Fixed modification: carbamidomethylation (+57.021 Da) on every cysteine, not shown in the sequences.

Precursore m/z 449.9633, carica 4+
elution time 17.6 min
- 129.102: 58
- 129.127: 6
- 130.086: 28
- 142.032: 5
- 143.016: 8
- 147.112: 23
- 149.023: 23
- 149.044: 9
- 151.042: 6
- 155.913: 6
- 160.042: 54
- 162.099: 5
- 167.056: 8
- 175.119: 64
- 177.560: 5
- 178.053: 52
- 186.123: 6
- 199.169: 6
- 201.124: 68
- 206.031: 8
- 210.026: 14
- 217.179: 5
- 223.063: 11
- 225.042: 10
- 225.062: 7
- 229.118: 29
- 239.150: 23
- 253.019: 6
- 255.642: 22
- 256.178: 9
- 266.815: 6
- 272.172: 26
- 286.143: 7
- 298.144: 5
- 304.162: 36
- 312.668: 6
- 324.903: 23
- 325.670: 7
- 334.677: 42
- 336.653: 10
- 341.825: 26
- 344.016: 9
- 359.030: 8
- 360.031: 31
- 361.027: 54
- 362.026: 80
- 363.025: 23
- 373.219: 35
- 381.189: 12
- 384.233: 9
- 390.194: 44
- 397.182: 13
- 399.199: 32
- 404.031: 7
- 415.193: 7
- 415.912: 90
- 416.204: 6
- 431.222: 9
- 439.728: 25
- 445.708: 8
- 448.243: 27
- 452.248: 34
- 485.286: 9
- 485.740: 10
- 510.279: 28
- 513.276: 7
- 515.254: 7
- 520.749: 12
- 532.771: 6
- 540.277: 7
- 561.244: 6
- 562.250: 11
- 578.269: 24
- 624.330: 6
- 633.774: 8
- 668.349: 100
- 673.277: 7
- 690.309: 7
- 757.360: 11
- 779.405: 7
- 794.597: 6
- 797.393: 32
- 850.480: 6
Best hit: VRQEEDGRHQEEER (very strong, 99%)
PTMs: none | Elemental formula: C70H113N27O29 | Theoretical neutral mass: 1795.8198 Da | Intensity explained: 16% | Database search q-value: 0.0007 | Order not shown by the fragments: V1-R2, G7-R8
What each peak is:
| m/z | ion |
|---|---|
| 175.12 | y1 |
| 239.15 | b2-NH3 |
| 256.18 | b2 |
| 304.16 | y2 |
| 336.65 | y5-H2O(2+) |
| 384.23 | b3 |
| 415.19 | y3-H2O |
| 445.71 | precursor-NH3(4+) |
| 485.29 | a4 |
| 485.74 | b8(2+) |
| 513.28 | b4 |
| 520.75 | y8(2+) |
| 562.25 | y4 |
| 578.27 | y9(2+) |
| 633.77 | y10-H2O(2+) |
| 673.28 | y5-NH3 |
| 690.31 | y5 |
| 757.36 | b6 |

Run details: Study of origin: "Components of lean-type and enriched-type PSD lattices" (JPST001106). Sample details: organism: Rattus norvegicus. Proteolysis was carried out with trypsin. The peptide ions were fragmented by HCD; the mass spectrometer was Q Exactive.